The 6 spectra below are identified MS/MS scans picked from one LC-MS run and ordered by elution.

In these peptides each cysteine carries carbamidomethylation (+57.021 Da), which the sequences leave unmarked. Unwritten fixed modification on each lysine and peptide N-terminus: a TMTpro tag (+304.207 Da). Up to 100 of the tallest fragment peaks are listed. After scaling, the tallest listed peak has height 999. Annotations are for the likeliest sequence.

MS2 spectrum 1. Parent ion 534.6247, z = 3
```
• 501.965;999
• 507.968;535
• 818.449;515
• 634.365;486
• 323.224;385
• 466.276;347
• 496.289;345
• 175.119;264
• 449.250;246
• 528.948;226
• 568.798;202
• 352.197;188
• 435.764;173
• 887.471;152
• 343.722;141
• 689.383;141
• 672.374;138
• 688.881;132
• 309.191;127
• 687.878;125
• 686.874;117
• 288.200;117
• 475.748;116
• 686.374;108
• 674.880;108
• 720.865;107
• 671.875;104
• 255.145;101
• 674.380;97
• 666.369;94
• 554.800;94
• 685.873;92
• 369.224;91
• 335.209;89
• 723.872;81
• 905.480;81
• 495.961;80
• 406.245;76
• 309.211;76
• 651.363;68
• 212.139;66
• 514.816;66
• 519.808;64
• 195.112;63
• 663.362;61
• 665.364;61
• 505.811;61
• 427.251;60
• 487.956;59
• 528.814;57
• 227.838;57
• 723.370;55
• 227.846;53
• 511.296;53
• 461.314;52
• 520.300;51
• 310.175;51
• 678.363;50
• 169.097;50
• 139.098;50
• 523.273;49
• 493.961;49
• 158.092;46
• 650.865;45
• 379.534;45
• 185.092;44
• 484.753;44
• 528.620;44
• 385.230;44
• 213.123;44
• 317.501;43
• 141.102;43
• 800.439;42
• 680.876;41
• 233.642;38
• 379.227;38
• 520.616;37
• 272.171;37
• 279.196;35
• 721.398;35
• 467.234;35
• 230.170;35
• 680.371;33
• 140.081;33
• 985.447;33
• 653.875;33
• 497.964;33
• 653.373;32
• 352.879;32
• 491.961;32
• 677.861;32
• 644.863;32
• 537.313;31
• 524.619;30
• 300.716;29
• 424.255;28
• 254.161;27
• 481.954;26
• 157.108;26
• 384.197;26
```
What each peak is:
141.10: internal PA-CO
157.11: y1-H2O
158.09: y1-NH3
169.10: internal PA
175.12: y1
185.09: internal PS
195.11: internal PP
233.64: y4++
254.16: y2-H2O
255.15: y2-NH3
272.17: y2
309.21: b2++
343.72: b3-H3PO4++
352.20: y3-NH3
369.22: y3
384.20: b3-NH3++
435.76: b5-H3PO4++
449.25: y4-NH3
461.31: b1
466.28: y4
475.75: b5-H2O++
484.75: b5++
501.97: precursor-H3PO4+++
519.81: b7-H3PO4++
528.62: precursor-H2O+++
528.95: precursor-NH3+++
537.31: y5
568.80: b7++
634.37: y6
721.40: y7
800.44: y8-H2O
818.45: y8
887.47: y9-H3PO4
985.45: y9
Assignment: RRS[+79.9663]PSPAPPPR 0.99
Error: -0.1 ppm | Intensity explained: 49% | Observed mass: 1600.852 Da

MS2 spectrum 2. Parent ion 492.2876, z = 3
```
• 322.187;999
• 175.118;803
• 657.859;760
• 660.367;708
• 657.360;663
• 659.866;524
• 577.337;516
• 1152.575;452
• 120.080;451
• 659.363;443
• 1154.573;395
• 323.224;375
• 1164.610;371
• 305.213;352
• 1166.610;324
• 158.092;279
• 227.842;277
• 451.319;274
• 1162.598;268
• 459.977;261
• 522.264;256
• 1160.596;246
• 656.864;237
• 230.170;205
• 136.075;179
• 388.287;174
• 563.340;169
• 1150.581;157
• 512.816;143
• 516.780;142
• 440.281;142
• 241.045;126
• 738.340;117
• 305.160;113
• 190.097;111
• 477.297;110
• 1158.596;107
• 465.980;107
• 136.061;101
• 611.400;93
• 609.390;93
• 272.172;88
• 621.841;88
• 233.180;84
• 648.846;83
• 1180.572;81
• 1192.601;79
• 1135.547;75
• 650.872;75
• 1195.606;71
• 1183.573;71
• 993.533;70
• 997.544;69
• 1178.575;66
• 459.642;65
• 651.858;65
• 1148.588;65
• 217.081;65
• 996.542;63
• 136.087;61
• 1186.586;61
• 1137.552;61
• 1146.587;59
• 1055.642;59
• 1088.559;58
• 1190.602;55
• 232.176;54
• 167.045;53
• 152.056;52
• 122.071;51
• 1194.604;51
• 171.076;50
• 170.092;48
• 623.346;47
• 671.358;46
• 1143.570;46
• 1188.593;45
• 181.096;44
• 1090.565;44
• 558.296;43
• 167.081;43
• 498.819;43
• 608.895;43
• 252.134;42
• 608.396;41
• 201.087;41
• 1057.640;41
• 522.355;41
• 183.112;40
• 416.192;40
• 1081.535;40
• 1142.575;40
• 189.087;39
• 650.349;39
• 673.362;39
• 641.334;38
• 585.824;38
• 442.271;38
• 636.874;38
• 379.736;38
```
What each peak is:
120.08: imm(F)
158.09: y1-NH3
175.12: y1
305.16: y2-NH3
305.21: intact tag
322.19: y2
477.30: b3++
512.82: b4++
522.26: y4
577.34: b5++
650.87: b6++
738.34: y6
Assignment: KSEAEFR 0.98
Error: -1.8 ppm | Intensity explained: 27% | Observed mass: 1473.841 Da

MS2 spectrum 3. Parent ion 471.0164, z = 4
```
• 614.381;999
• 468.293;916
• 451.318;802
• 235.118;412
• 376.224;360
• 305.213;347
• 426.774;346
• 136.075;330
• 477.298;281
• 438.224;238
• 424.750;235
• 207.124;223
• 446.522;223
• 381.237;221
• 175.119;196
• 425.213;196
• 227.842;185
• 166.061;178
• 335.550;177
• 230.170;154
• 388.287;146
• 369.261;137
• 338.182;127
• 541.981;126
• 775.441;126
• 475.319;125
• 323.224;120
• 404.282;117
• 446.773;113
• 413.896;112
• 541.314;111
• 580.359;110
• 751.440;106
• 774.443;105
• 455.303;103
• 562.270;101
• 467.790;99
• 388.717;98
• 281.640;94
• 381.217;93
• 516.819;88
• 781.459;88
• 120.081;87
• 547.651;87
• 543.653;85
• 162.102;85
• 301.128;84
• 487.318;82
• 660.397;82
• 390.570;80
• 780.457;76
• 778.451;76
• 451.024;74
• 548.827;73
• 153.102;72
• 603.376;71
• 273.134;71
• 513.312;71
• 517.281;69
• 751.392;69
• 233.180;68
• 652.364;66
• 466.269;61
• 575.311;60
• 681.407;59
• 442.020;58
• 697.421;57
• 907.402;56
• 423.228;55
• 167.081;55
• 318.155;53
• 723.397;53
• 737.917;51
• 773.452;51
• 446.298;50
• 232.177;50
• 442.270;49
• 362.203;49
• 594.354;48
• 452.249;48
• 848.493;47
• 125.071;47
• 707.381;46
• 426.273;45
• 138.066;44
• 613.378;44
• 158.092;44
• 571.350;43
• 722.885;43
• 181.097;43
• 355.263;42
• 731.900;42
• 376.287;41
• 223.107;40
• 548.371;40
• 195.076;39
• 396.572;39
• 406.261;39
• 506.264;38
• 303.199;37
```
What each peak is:
136.08: imm(Y)
305.21: intact tag
369.26: b1++
376.22: y3++
423.23: b5+++
424.75: y4++
426.77: b2++
446.52: precursor-H3PO4++++
446.77: precursor-H3PO4++++ 13C
451.32: y1
466.27: y5-H3PO4++
468.29: b3-H3PO4++
516.82: b4-H3PO4++
517.28: b3++
614.38: y2
751.44: y3
848.49: y4
Assignment: KDT[+79.9663]PHYK 0.99
Error: -0.7 ppm | Intensity explained: 41% | Observed mass: 1880.036 Da

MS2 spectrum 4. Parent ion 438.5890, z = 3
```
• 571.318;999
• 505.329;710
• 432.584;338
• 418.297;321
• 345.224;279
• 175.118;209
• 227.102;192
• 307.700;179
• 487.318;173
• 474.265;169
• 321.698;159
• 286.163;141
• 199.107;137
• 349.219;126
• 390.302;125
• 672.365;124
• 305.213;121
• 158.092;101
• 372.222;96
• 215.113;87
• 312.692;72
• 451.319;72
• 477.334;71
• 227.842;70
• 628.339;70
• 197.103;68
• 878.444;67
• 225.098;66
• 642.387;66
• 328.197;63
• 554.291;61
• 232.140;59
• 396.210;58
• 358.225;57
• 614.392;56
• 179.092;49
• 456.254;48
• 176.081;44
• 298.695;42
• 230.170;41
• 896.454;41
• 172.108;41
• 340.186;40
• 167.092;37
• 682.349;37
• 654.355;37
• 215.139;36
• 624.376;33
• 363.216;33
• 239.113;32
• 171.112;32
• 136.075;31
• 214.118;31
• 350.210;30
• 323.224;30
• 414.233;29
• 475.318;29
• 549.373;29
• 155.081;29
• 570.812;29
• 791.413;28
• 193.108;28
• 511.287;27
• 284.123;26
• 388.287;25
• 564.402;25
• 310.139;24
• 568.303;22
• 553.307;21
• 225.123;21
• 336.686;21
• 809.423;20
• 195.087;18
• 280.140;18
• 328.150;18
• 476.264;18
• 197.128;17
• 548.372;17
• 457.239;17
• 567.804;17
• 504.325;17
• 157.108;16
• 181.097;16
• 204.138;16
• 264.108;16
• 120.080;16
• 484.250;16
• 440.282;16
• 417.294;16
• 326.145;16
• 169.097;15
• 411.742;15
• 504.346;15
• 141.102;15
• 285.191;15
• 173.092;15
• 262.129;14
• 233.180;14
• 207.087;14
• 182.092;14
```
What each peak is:
157.11: y1-H2O
158.09: y1-NH3
171.11: internal LG
175.12: y1
181.10: internal TP-H2O
197.10: internal SH-CO
199.11: internal TP
207.09: internal SH-H2O
215.11: y2-NH3
225.10: internal SH
227.10: internal PE
232.14: y2
239.11: internal HT
286.16: y5++
305.21: intact tag
310.14: internal TPE-H2O
312.69: b3-H2O++
321.70: b3++
326.15: internal SHT
328.15: internal TPE
328.20: y3-NH3
336.69: y6++
340.19: internal PEL
345.22: y3
363.22: b4-H2O++
372.22: b4++
390.30: a1
396.21: y7-H2O++
411.74: b5-H2O++
418.30: b1
432.58: precursor-H2O+++
456.25: y4-H2O
457.24: y4-NH3
474.27: y4
476.26: b6-H2O++
477.33: a2
487.32: b2-H2O
505.33: b2
553.31: y5-H2O
554.29: y5-NH3
571.32: y5
614.39: a3
624.38: b3-H2O
642.39: b3
654.36: y6-H2O
672.37: y6
791.41: y7-H2O
809.42: y7
878.44: y8-H2O
896.45: y8
Assignment: LSHTPELGR 0.99
Error: +2.1 ppm | Intensity explained: 78% | Observed mass: 1312.745 Da

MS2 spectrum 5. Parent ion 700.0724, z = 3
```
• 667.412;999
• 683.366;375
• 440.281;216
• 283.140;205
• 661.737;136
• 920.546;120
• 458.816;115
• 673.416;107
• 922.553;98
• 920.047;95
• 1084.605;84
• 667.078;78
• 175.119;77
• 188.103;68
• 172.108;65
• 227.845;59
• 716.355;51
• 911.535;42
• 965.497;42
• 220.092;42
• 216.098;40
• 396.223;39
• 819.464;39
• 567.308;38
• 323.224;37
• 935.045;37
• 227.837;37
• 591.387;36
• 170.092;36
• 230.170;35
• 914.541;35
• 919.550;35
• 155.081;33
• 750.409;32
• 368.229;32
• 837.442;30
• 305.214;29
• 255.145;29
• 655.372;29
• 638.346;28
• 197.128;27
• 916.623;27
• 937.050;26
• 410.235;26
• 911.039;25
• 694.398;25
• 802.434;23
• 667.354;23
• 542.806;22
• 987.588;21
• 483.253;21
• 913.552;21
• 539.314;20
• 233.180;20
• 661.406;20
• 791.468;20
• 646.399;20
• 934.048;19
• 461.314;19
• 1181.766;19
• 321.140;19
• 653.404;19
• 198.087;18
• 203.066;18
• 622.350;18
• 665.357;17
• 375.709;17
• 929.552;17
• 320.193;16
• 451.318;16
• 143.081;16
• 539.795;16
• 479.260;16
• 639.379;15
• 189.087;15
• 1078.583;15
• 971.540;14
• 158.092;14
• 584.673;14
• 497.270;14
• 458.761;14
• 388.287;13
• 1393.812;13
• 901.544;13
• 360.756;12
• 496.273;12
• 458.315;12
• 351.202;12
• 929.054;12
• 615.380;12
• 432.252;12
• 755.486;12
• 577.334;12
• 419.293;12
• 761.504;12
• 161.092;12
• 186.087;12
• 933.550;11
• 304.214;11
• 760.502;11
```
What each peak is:
158.09: y1-NH3
175.12: y1
304.21: y2++
305.21: intact tag
360.76: y3++
410.24: b4++
458.76: b5++
458.82: y5++
461.31: b1
542.81: b7-H3PO4++
591.39: y8-H3PO4++
667.41: precursor-H3PO4+++
694.40: precursor-NH3+++
791.47: a4
802.43: b4-NH3
819.46: b4
913.55: b11-H3PO4++
916.62: y5
1084.61: b7-H3PO4
1181.77: y8-H3PO4
1393.81: b10-H3PO4
Assignment: RQTEPVS[+79.9663]PVLKR 0.99
Error: -0.1 ppm | Intensity explained: 35% | Observed mass: 2097.195 Da

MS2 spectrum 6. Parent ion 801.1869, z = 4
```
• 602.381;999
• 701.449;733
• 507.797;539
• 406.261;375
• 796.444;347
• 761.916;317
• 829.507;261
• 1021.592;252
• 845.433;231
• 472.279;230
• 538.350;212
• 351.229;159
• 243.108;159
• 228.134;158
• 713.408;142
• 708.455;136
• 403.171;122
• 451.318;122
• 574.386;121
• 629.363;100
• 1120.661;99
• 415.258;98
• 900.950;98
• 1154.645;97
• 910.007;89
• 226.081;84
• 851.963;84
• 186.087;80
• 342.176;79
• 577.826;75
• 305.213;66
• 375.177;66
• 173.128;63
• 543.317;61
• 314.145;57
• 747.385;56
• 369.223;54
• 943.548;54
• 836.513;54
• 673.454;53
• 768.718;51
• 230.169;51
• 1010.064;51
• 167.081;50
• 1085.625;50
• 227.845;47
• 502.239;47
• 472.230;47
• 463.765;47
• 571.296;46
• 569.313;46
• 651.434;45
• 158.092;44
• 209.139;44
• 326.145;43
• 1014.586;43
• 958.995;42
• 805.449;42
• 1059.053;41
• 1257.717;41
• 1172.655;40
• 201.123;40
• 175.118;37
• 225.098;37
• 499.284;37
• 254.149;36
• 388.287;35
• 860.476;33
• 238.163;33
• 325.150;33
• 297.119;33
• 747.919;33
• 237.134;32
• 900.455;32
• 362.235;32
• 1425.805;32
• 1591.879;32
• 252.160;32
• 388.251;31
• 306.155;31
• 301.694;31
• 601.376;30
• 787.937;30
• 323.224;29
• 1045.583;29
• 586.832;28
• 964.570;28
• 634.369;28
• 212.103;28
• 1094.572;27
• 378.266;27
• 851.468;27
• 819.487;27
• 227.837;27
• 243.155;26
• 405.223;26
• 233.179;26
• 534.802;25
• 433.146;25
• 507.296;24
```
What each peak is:
158.09: internal NA-CO
173.13: internal SI-CO
186.09: internal NA
201.12: internal SI
209.14: internal HV-CO
228.13: internal VQ
237.13: internal HV
243.11: internal QN
305.21: intact tag
306.16: internal PAH
314.15: internal QNA
342.18: internal VQN
378.27: a1
405.22: internal PAHV
406.26: b1
433.15: internal PS[+79.9663]PA
451.32: y1
538.35: y2
574.39: a3
602.38: b3
629.36: y9++
651.43: y3
673.45: a4
701.45: b4
708.46: y4
713.41: y11++
747.92: y12-H3PO4++
796.44: y13-H3PO4++
819.49: y5-NH3
829.51: b5
836.51: y5
845.43: y13++
860.48: y14-H3PO4++
900.46: y14-H2O++
900.95: y14-NH3++
910.01: y15-H3PO4++
943.55: b6
959.00: y15++
964.57: y6
1010.06: y17-H3PO4++
1014.59: b7
1021.59: y7
1045.58: y18-H3PO4++
1059.05: y17++
1085.63: b8
1094.57: y18++
1120.66: y8
1154.65: b9-H2O
1172.66: b9
1257.72: y9
1425.81: y11
1591.88: y13-H3PO4
Assignment: TPVVQNAASIVQPS[+79.9663]PAHVGQQGLSK 0.99
Error: -0.6 ppm | Intensity explained: 66% | Observed mass: 3200.718 Da

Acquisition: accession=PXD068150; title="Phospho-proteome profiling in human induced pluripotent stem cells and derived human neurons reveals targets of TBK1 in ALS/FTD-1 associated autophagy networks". Source organism: Homo sapiens. The study identifies TBK1 phosphorylation targets linked to ALS/FTD by comparing isogenic induced pluripotent stem cell lines with different TBK1 genotypes, both as proliferating stem cells and as induced excitatory neurons. Samples were multiplexed with TMTpro 18-plex labels and analysed by phosphoproteomics normalised to protein abundance. Digestion was done with trypsin. Which fragmentation method? HCD.